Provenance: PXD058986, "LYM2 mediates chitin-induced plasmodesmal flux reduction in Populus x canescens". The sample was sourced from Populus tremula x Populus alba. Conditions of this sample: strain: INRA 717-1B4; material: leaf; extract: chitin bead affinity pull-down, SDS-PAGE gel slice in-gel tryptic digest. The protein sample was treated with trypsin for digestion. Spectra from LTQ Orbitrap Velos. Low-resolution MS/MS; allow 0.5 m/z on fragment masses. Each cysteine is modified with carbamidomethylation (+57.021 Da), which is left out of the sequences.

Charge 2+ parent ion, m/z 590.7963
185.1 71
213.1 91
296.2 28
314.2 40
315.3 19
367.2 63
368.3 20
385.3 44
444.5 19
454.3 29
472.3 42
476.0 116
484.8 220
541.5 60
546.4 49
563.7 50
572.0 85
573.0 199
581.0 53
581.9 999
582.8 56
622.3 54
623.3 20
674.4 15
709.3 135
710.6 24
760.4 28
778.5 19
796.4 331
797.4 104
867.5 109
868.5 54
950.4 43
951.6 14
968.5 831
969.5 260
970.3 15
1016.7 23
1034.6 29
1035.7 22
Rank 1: VITASSDCTVK
Estimated confidence: 99%
Competing matches: none
Formula: C48H85N13O19S
Monoisotopic mass: 1179.5805 Da
Intensity explained: 84%
Bond coverage: 7 of 10
Precursor neutral mass: 1179.578 Da
Residues the ladder does not order: V1-I2, C8-V10
Peak identities:
185.1 71 a2
213.1 91 b2
296.2 28 b3-H2O
314.2 40 b3
315.3 19 unassigned
367.2 63 b4-H2O
368.3 20 b4-H2O isotope
385.3 44 b4
444.5 19 unassigned
454.3 29 b5-H2O
472.3 42 b5
476.0 116 y9-H2O 2+
484.8 220 y9 2+
541.5 60 unassigned
546.4 49 unassigned
563.7 50 unassigned
572.0 85 unassigned
573.0 199 unassigned
581.0 53 unassigned
581.9 999 p-H2O 2+
582.8 56 unassigned
622.3 54 y5
623.3 20 y5 isotope
674.4 15 b7
709.3 135 y6
710.6 24 unassigned
760.4 28 unassigned
778.5 19 unassigned
796.4 331 y7
797.4 104 y7 isotope
867.5 109 y8
868.5 54 y8 isotope
950.4 43 y9-H2O
951.6 14 y9-H2O isotope
968.5 831 y9
969.5 260 y9 isotope
970.3 15 unassigned
1016.7 23 unassigned
1034.6 29 b10
1035.7 22 b10 isotope